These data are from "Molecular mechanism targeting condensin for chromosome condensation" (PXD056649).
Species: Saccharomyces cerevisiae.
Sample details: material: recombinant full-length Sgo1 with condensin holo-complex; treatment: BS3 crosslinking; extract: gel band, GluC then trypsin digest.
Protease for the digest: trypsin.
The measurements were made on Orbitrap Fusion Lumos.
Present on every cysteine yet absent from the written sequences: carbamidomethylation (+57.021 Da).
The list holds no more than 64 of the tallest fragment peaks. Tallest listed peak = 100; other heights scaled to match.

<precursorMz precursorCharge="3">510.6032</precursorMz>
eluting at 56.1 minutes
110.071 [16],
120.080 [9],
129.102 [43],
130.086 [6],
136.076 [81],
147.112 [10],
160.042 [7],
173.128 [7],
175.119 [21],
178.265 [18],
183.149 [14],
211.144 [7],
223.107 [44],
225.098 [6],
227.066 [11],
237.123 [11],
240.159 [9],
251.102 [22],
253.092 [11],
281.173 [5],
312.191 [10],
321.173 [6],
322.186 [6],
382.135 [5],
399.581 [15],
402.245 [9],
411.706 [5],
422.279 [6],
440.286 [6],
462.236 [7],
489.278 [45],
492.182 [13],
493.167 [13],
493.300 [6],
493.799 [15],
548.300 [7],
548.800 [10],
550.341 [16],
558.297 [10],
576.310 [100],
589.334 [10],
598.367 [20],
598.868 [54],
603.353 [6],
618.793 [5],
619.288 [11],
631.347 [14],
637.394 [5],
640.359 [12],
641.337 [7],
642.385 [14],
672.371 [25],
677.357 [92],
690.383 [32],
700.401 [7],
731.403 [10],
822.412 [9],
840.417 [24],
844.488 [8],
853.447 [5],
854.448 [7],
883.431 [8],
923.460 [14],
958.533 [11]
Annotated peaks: y1 175.119, y3 402.245, y4 489.278, y5 576.310, y6 677.357, y7 840.417, y11++ 640.359, b2 251.102, b5 589.334, b6 690.383, b7 853.447, y5-H2O 558.297, y7-H2O 822.412, y7-H2O++ 411.706, y8-H2O 923.460, y8-H2O++ 462.236, y11-H2O++ 631.347, b6-H2O 672.371, a2 223.107, int. PI-CO 183.149, int. PI 211.144, int. PIT 312.191, int. KPIT 440.286, imm(Y) 136.076
Match: SYKPITYTSSNLR - near certain
Formula: C68H108N18O22; Error: -0.5 ppm; Intensity explained: 57%; Source protein: Heme-responsive zinc finger transcription factor HAP1 (HAP1, P0CE41); Taxon: Saccharomyces cerevisiae; Observed mass: 1528.788 Da; Residues the ladder does not order: S1-Y2, K3-I5, N11-L12